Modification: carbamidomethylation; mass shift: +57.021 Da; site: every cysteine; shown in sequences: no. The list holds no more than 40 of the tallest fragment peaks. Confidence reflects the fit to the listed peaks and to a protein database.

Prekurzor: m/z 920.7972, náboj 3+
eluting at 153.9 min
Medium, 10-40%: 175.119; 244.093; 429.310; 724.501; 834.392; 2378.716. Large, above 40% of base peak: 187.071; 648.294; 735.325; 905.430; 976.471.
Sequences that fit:
* KLTALEEELQAAMQDLAAVSGATEDR - tentative
Peak identities: {"y1": 175.119, "internal QD": 244.093, "y6": 648.294, "y7": 735.325, "y8": 834.392, "y9": 905.430, "y10": 976.471}

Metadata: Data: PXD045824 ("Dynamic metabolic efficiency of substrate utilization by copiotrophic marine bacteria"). Species listed for the study: Alteromonas macleodii and Ruegeria pomeroyi DSS-3. The peptides result from digestion with trypsin. The spectra were recorded on Orbitrap Fusion.